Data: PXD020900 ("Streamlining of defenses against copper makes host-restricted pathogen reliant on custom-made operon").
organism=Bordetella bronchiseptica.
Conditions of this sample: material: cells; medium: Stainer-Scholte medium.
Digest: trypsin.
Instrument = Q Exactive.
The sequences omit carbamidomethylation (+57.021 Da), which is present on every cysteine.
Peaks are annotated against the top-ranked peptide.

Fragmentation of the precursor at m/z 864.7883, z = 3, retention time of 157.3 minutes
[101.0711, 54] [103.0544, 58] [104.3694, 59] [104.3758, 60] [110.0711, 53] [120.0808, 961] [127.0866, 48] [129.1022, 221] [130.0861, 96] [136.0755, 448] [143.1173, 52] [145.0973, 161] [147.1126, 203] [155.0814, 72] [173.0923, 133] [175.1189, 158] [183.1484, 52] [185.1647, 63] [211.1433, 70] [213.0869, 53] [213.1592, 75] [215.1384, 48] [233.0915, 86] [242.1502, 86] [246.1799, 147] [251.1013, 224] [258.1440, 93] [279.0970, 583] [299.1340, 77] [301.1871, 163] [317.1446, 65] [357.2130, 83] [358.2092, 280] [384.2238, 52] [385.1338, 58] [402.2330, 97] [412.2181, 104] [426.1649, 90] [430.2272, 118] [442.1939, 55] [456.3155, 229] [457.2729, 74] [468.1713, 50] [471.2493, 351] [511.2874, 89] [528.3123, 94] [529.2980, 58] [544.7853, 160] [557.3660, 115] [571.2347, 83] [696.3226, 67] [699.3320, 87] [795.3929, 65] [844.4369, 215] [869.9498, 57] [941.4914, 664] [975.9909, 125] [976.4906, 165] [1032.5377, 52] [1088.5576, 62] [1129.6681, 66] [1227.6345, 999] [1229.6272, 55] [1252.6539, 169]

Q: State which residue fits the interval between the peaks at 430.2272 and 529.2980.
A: The interval measures 99.0708 and matches valine (V), residue mass 99.0684.

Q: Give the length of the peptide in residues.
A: It contains 27 residues.

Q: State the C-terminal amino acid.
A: K (lysine).

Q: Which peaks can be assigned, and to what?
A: imm Q at 101.07 | y1-H2O at 129.10 | y1-NH3 at 130.09 | a2 at 145.10 | y1 at 147.11 | b2-H2O at 155.08 | b2 at 173.09 | int. SGI at 258.14 | b4-H2O at 299.13 | y3 at 301.19 | b4 at 317.14 | int. SGIV at 357.21 | y4 at 358.21 | a5 at 402.23 | b5-H2O at 412.22 | b5 at 430.23 | int. PDSAA at 442.19 | y5 at 457.27 | b6-H2O at 511.29 | y6 at 528.31 | b6 at 529.30 | int. PDSAAE at 571.23 | y18++ at 869.95 | b10 at 941.49 | y20++ at 975.99 | y20++ isotope at 976.49 | y21++ at 1032.54 | y13 at 1252.65

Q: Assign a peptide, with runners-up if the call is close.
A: TASGIVIPDSAAEKPDQGEVVAVGPGK
Match probability: 0.99

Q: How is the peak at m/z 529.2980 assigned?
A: Ion b6 is the peak at m/z 529.2980: the first 6 residues (TASGIV), charge 1+.